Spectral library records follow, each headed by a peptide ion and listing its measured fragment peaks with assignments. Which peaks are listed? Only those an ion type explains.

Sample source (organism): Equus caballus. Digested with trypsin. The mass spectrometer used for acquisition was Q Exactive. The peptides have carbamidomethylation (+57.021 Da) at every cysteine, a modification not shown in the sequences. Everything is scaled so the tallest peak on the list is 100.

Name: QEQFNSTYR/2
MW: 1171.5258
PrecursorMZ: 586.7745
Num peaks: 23
101.072 100 a1
102.056 18 imm(E)
120.082 55 imm(F)
136.076 41 imm(Y)
158.093 18 y1-NH3
175.120 92 y1
230.115 36 a2
240.099 70 b2-H2O
241.083 62 b2-NH3
258.110 40 b2
321.157 23 y2-NH3
338.184 27 y2
368.159 17 b3-H2O
369.142 53 b3-NH3
439.232 17 y3
449.217 14 y7-H2O^2+
526.264 43 y4
577.768 24 p-H2O^2+
623.282 30 y5-NH3
640.308 81 y5
787.377 71 y6
898.412 16 y7-NH3
915.435 56 y7
Certainty: almost certain

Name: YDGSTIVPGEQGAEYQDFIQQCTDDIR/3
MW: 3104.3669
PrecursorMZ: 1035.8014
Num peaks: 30
101.072 11 imm(Q)
120.082 16 imm(F)
129.067 9 int(GA)
136.076 37 imm(Y)
155.082 12 int(PG)
175.120 37 y1
187.145 6 int(TI-CO)
215.140 9 int(TI)
240.099 6 int(EQ-H2O)
257.125 7 int(QQ)
258.110 7 int(EQ)
279.099 11 b2
284.126 24 int(PGE)
288.204 100 y2
301.152 7 y5-H2O^2+
336.121 11 b3
403.232 19 y3
412.185 25 int(PGEQ)
506.191 7 b5-H2O
540.244 6 int(PGEQGA)
619.314 10 y5
779.341 24 y6
890.372 9 y7-NH3
907.397 19 y7
1018.434 16 y8-NH3
1148.543 18 y9
1295.607 13 y10
1410.643 15 y11
1538.702 7 y12
1701.763 7 y13
Certainty: almost certain

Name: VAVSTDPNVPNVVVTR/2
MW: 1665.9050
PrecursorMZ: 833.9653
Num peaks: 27
143.119 29 a2
159.113 6 int(VS-CO)
169.098 4 int(VS-H2O)
171.114 70 b2
175.120 18 y1
187.109 18 int(VS)
212.104 31 int(PN)
258.146 5 int(AVS)
270.182 14 b3
276.168 7 y2
286.105 7 int(STD-H2O)
304.115 6 int(STD)
311.173 25 int(PNV)
357.214 4 b4
375.237 9 y3
403.184 8 int(VSTD)
410.241 10 int(VPNV)
474.306 7 y4
509.310 5 int(PNVVV)
784.471 76 y7
883.540 6 y8
997.582 7 y9
1077.612 4 y10-NH3
1094.636 100 y10
1209.665 10 y11
1310.714 6 y12
1397.745 9 y13
Certainty: almost certain